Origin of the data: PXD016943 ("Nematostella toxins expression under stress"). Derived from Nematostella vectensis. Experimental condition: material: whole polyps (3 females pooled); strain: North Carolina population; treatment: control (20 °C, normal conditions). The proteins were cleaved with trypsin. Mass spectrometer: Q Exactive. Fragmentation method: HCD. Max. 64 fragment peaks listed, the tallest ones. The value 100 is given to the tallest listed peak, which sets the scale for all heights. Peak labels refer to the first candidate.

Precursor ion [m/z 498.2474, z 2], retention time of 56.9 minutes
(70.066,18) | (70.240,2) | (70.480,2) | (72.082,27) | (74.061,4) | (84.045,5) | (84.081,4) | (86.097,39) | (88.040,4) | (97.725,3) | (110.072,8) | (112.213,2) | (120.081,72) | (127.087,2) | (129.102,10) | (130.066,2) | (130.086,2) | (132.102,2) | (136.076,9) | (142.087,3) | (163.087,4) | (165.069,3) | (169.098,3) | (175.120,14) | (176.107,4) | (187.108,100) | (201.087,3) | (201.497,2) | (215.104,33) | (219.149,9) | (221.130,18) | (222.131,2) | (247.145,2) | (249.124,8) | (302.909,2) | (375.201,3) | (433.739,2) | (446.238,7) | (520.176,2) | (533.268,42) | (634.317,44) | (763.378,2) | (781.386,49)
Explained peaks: y1 175.12, y3 375.20, y4 446.24, y5 533.27, y6 634.32, y7 781.39, b2 215.10, y7-H2O 763.38, a1 88.04, a2 187.11, internal AE 201.09, internal VF-CO 219.15, internal FT-CO 221.13, internal VF 247.15, internal FT 249.12, imm. V 72.08, imm. T 74.06, imm. E-H2O 84.05, imm. F 120.08, internal FT-CO M+1 222.13
Call: DVFTSAAER, probability 99%
PTMs: none
Molecular formula: C42H66N12O16
Calculated mass: 994.4720 Da
Precursor mass error: +8.3 ppm
Intensity explained: 77%
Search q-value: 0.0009
Source protein: Proteasome subunit beta (NEMVEDRAFT_v1g191787, A7SNR2)
Position in protein: 193-201
Organism: Nematostella vectensis
Residues whose order the peaks leave open: D1-V2, A7-E8